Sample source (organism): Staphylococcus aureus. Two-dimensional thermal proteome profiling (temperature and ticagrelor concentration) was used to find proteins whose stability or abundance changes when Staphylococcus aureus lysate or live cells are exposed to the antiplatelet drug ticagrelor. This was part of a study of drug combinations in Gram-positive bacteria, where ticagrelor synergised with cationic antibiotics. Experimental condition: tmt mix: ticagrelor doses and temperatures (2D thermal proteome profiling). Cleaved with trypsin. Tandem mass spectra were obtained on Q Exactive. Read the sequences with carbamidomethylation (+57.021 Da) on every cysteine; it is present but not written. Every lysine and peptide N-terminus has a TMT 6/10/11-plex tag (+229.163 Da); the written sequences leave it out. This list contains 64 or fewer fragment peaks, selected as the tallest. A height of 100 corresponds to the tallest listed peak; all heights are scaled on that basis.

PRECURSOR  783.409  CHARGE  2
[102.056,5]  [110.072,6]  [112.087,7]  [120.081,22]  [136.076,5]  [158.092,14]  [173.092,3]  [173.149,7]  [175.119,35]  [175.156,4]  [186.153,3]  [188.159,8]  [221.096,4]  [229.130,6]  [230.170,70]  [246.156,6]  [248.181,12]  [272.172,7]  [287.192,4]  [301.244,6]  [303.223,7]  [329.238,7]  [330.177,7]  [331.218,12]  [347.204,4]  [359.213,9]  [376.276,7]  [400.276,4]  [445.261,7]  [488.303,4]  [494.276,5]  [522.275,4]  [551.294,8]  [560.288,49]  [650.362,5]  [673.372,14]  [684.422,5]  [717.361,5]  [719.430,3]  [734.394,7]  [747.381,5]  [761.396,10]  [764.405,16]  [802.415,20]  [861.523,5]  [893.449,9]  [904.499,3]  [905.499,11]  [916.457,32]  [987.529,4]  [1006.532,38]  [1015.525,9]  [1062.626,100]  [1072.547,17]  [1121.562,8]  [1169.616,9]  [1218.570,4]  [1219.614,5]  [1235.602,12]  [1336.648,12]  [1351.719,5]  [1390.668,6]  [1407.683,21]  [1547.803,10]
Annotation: 230.170 = whole tag; 560.288 = b3; 1006.532 = y9; 175.119 = y1; 916.457 = b6; 120.081 = Imm-F; 802.415 = b5; 1072.547 = b8; 764.405 = y7; 673.372 = b4; 158.092 = y1-NH3; 331.218 = b1; 1235.602 = y11; 893.449 = y8; 1015.525 = b7; 1121.562 = y10; 551.294 = y5; 303.223 = a1; 112.087 = Imm-R-NH3; 445.261 = b2; 330.177 = y3-NH3; 229.130 = y2-NH3; 246.156 = y2; 650.362 = y6; 102.056 = Imm-E; 1219.614 = b9; 494.276 = y4; 747.381 = y7-NH3; 987.529 = a7; 1218.570 = y11-NH3; 347.204 = y3; 173.092 = TA internal
Possible identities:
1. TNDIENVGFTAR (prob. 99%)
Modifications: only the fixed ones | Chemical formula: C64[13C]4H109N18[15N]O23 | Intensity explained: 60% | Protein match: Alanine--tRNA ligase (alaS, P67010) | Position in protein: 72-83 | Observed mass: 1564.803 Da | Stretches of unproven order: none